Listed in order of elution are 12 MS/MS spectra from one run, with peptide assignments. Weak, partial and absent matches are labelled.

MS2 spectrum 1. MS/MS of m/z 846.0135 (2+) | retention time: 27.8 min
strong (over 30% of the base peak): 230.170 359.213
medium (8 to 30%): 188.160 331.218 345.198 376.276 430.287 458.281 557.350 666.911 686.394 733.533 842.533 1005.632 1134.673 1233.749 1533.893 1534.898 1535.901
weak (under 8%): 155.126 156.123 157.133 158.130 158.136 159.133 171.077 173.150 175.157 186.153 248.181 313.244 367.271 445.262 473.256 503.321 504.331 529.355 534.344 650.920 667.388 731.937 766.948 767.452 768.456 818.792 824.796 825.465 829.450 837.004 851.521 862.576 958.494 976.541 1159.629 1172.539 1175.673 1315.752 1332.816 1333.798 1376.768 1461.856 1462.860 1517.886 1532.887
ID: [+229.1629]-EVVEE[+14.0157]EK[+229.1629]K[+229.1629]
Chance of being right: 90%
What each peak is:
230.17 → tag ion
359.21 → b1
458.28 → b2
376.28 → y1
331.22 → a1
686.39 → b4
557.35 → b3
733.53 → y2
430.29 → a2
1233.75 → y6
1134.67 → y5
666.91 → y7^2
1005.63 → y4
1332.82 → y7
958.49 → b6
829.45 → b5
503.32 → y4^2
837.00 → parent-H2O^2
862.58 → y3
1315.75 → b7
529.36 → a3

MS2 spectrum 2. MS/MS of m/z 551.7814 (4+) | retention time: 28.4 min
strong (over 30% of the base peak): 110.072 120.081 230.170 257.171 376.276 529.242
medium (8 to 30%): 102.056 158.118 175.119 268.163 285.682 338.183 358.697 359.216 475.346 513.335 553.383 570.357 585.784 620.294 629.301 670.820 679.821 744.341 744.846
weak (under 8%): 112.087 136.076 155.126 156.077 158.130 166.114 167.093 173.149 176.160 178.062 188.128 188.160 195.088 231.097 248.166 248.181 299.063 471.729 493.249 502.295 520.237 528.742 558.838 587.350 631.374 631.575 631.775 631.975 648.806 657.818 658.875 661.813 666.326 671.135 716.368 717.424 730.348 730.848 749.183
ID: [+229.1629]-ASRGDD[-18.0106]EDISTEFGHK[+229.1629]
Chance of being right: 60%
Close rivals: [+229.1629]-ASRGDDE[-18.0106]DISTEFGHK[+229.1629] (10%); [+229.1629]-ASRGD[-18.0106]DEDISTEFGHK[+229.1629] (10%); [+229.1629]-ASRGDDED[-18.0106]ISTEFGHK[+229.1629] (5%)
Localization is not certain.
What each peak is for the first candidate:
529.24 → b8^2
230.17 → tag ion
376.28 → y1
110.07 → immonium H
120.08 → immonium F
257.17 → y2^2
513.34 → y2
620.29 → b10-H2O^2
570.36 → y3
670.82 → b11-H2O^2
285.68 → y3^2
585.78 → b9^2
102.06 → immonium E
744.85 → b12^2 M+1
629.30 → b10^2
744.34 → b12^2
679.82 → b11^2
359.22 → y4^2
358.70 → b5^2
195.09 → internal GH
717.42 → y4
471.73 → b7^2
520.24 → b8-H2O^2
167.09 → internal GH-CO
231.10 → internal TE
112.09 → immonium R-NH3

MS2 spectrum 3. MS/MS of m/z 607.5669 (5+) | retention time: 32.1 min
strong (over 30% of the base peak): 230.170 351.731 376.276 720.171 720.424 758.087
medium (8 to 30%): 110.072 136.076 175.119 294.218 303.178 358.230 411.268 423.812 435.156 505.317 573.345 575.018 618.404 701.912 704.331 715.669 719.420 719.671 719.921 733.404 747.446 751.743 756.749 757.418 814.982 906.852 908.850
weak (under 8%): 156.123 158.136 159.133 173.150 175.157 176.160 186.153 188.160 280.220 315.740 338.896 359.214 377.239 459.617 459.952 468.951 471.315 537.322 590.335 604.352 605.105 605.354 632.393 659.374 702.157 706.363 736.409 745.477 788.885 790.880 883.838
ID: [+229.1629]-K[+229.1629]DEESK[+229.1629]PGEQK[+229.1629]LELEK[+229.1629] via the M+1 peak
Chance of being right: 80%
What each peak is:
230.17 → tag ion
351.73 → b2^2
376.28 → y1
505.32 → y2
618.40 → y3
294.22 → b1^2
814.98 → y10^2
747.45 → y4
468.95 → b6^3

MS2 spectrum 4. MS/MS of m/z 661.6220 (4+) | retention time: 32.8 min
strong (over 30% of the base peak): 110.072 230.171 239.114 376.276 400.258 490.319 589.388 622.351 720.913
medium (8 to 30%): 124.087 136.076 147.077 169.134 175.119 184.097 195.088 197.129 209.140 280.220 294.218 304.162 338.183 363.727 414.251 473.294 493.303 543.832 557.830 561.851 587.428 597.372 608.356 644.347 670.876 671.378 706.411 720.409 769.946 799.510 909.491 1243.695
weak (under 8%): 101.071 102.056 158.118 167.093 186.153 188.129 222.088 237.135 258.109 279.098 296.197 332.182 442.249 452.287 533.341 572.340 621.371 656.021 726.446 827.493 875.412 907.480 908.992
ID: [+229.1629]-K[+229.1629]PDSK[+100.0160]EPVVYDTHVNK[+229.1629]
Chance of being right: 80%
What each peak is:
490.32 → y2
110.07 → immonium H
230.17 → tag ion
589.39 → y3
400.26 → b3^2
622.35 → b6^2
376.28 → y1
720.91 → b8^2 M+1
239.11 → internal TH
720.41 → b8^2
671.38 → b7^2 M+1
587.43 → b1
136.08 → immonium Y
169.13 → internal PV-CO
670.88 → b7^2
557.83 → b5^2
769.95 → b9^2
197.13 → internal PV
473.29 → y2-NH3
363.73 → y4^2
799.51 → b3
209.14 → internal HV-CO
338.18 → internal THV
414.25 → y5^2
294.22 → b1^2
909.49 → b11^2 M+1
1243.70 → b6
296.20 → internal PVV
908.99 → b11^2
102.06 → immonium E
237.14 → internal HV
279.10 → internal YD
726.45 → y4
827.49 → y5

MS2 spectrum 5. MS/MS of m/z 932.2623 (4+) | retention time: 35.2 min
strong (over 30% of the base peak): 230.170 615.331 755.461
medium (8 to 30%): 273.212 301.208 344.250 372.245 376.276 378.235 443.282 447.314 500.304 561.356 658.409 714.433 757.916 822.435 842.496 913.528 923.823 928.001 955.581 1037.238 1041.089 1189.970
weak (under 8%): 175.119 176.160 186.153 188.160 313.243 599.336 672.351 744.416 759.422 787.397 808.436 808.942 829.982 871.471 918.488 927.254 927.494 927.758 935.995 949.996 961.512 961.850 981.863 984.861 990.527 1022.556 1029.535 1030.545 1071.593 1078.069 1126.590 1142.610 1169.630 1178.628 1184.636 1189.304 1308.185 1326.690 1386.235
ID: [+229.1629]-AAAGDGP[+15.9949]SASEK[+229.1629]EPSAPATEK[+229.1629]DLSPPNAK[+229.1629]
Chance of being right: 35%
What each peak is:
230.17 → tag ion
615.33 → b5
755.46 → y5
301.21 → b1
376.28 → y1
372.25 → b2
658.41 → y4
842.50 → y6
443.28 → b3
1041.09 → y16^2
447.31 → y2
378.24 → y5^2
273.21 → a1
913.53 → y13^2
955.58 → y7
928.00 → parent-NH3^4
561.36 → y3
714.43 → y9^2
500.30 → b4
344.25 → a2
927.76 → parent-H2O^4
672.35 → b6
871.47 → internal PATEK[+229.1629]D
1142.61 → y28^3

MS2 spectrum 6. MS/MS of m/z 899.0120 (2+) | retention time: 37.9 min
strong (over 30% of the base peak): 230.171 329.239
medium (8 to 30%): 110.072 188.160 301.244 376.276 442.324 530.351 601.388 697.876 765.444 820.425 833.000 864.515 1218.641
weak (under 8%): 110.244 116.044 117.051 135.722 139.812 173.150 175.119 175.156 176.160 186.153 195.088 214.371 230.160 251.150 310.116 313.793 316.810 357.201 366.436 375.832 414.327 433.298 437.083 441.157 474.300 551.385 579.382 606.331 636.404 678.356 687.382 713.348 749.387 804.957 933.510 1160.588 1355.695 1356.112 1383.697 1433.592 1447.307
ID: [+229.1629]-VLHGEVIAE[+14.0157]K[+229.1629]DD
Chance of being right: 90%
What each peak is:
230.17 → tag ion
329.24 → b1
301.24 → a1
442.32 → b2
110.07 → immonium H
1218.64 → y9
864.52 → b6
765.44 → b5
820.43 → y5
579.38 → b3
606.33 → y3
933.51 → y6
1355.70 → y10
414.33 → a2
636.40 → b4
251.15 → internal LH
551.39 → a3
749.39 → y4
678.36 → y10^2
195.09 → internal HG

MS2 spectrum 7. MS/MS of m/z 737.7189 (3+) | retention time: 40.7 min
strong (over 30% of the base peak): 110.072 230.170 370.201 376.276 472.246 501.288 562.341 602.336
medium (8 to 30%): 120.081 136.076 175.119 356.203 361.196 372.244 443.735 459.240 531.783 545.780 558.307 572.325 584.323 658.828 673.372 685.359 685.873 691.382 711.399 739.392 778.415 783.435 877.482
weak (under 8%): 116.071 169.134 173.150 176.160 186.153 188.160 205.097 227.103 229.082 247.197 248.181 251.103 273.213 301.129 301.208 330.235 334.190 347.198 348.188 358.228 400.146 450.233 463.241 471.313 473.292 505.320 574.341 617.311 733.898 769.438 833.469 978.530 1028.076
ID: [+229.1629]-AAETHFGFE[+14.0157]TVSEGEK[+229.1629]
Chance of being right: 90%
What each peak is:
110.07 → immonium H
230.17 → tag ion
602.34 → b4
376.28 → y1
472.25 → b7^2
370.20 → b5^2
562.34 → y3
501.29 → b3
120.08 → immonium F
778.42 → y5
443.74 → b6^2
658.83 → b10-H2O^2
739.39 → b5
691.38 → y4
584.32 → b4-H2O
545.78 → b8^2
372.24 → b2
673.37 → y4-H2O
877.48 → y6
361.20 → b5-H2O^2
711.40 → a5
301.21 → b1
978.53 → y7
273.21 → a1
617.31 → b9^2
505.32 → y2
463.24 → b7-H2O^2
473.29 → a3
574.34 → a4
205.10 → internal FG

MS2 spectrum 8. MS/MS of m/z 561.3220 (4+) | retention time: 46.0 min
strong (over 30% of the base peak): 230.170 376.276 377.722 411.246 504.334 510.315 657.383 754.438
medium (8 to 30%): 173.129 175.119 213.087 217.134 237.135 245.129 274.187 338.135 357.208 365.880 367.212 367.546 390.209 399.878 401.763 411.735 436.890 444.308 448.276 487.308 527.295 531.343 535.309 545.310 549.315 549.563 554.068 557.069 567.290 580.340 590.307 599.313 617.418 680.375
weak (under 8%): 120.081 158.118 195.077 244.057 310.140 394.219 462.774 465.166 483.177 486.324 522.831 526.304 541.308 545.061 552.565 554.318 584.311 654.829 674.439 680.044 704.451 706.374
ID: [+229.1629]-SK[+229.1629]QLEDELVSLQK[+229.1629] and a potassium ion in place of a proton (+37.956 Da), position not fixed by the fragments
Chance of being right: 90%
What each peak is:
230.17 → tag ion
376.28 → y1
504.33 → y2
487.31 → y2-NH3
599.31 → b6^2
617.42 → y3
557.07 → parent-NH3^4
590.31 → b6-H2O^2
401.76 → b3^2
704.45 → y4
654.83 → b7-H2O^2
522.83 → b5^2
486.32 → y2-H2O

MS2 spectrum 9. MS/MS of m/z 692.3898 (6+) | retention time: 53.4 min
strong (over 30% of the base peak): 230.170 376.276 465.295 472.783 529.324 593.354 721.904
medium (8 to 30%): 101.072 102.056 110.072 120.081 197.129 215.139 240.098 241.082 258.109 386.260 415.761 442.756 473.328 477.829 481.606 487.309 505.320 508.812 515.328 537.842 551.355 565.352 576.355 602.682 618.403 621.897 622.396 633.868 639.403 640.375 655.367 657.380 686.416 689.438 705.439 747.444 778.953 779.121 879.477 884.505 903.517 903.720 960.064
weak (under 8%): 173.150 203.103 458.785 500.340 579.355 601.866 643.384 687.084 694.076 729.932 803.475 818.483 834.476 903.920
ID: [+229.1629]-ENK[+229.1629]NLQQEISDLTEQIAEGGK[+229.1629]HIHELEK[+229.1629] via the M+2 peak
Chance of being right: 98%
What each peak is:
230.17 → tag ion
472.78 → b4^2
376.28 → y1
721.90 → b8^2
529.32 → b5^2
593.35 → b6^2
505.32 → y2
903.52 → y12^2
618.40 → y3
657.38 → b7^2
884.51 → y5
110.07 → immonium H
960.06 → y13^2
258.11 → internal QE
602.68 → y12^3
415.76 → b3^2
747.44 → y4
487.31 → y2-H2O
240.10 → internal QE-H2O
879.48 → b11^2
442.76 → y5^2
101.07 → immonium Q
215.14 → internal LT
197.13 → internal LT-H2O
640.38 → y13^3
102.06 → immonium E
803.48 → y10^2

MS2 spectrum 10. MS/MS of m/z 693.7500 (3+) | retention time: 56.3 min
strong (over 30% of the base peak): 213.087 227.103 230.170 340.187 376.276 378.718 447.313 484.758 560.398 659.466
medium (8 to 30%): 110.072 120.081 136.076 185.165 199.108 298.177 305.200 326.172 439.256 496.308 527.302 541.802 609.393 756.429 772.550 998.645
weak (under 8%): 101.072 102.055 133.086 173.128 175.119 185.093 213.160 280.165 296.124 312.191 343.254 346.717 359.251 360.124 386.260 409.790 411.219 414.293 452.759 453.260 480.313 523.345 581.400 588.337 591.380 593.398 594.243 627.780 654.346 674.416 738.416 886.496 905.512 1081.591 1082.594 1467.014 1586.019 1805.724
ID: [+229.1629]-IH[+15.9949]IM[+15.9949]PDIPEIVLAK[+229.1629]
Chance of being right: 75%
What each peak is:
447.31 → y2
227.10 → internal PE
376.28 → y1
560.40 → y3
230.17 → tag ion
378.72 → b4^2
340.19 → internal IPE
484.76 → b6^2
659.47 → y4
213.09 → internal PD
496.31 → b2
199.11 → internal PE-CO
305.20 → b3^2
110.07 → immonium H
772.55 → y5
439.26 → internal PEIV
326.17 → internal PDI
185.17 → internal IV-CO
998.65 → y7
609.39 → b3
756.43 → b4
343.25 → b1
213.16 → internal IV
1082.59 → b7 M+1
738.42 → b4-H2O
654.35 → b9^2
185.09 → internal PD-CO
1081.59 → b7
102.06 → immonium E
360.12 → internal M[+15.9949]PD
591.38 → b3-H2O
359.25 → y1-NH3
581.40 → a3

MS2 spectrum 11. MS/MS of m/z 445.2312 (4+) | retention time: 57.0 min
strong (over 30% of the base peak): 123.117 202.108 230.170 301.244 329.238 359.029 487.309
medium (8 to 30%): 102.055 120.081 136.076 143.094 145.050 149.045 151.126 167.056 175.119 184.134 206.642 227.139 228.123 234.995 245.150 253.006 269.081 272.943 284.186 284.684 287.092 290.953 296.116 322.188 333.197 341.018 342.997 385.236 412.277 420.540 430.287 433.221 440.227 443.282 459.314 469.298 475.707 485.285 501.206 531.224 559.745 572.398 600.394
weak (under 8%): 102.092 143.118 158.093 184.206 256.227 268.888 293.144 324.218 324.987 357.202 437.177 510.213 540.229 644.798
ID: [+229.1629]-VTGLYEGNTYEFR
Chance of being right: 75%
What each peak is:
487.31 → b3
230.17 → tag ion
329.24 → b1
301.24 → a1
430.29 → b2
136.08 → immonium Y
572.40 → a4
175.12 → y1
600.39 → b4
433.22 → y3-H2O
120.08 → immonium F
459.31 → a3
322.19 → y2
469.30 → b3-H2O
412.28 → b2-H2O
102.06 → immonium E
158.09 → y1-NH3

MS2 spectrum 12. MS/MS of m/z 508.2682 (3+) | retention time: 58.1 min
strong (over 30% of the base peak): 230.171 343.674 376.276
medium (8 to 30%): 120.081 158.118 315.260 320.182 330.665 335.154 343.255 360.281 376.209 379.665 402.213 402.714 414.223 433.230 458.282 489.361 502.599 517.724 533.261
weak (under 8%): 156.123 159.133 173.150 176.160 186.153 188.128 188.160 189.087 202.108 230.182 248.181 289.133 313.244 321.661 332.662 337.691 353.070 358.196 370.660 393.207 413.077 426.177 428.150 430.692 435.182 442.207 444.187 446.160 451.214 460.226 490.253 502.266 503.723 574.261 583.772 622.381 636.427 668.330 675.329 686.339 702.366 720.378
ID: [+229.1629]-IDFDEFLK[+229.1629] + a calcium ion in place of two protons (+37.947 Da) (site open)
Chance of being right: 90%
What each peak is:
230.17 → tag ion
376.28 → y1
458.28 → b2
120.08 → immonium F
343.26 → b1
315.26 → a1
489.36 → y2
402.21 → y4^2
533.26 → y6^2
702.37 → b4-H2O
393.21 → y4-H2O^2
636.43 → y3
451.21 → y5-NH3^2
720.38 → b4
428.15 → internal E[+37.9469]FL
502.27 → parent-H2O^3

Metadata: The analysed material came from Mus musculus. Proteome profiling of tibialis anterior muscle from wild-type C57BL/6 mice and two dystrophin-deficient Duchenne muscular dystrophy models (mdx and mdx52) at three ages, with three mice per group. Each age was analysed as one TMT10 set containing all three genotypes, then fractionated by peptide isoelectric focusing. Sample details: strain: C57BL/6 background; material: tibialis anterior muscle; health: mixed: healthy and Duchenne muscular dystrophy models; time: 16 weeks of age; multiplexed genotypes: wild type, mdx, mdx52 (3 mice each); fraction: IEF fraction 69. Peptides were produced with trypsin as the protease. Instrument: Q Exactive; fragmentation: HCD.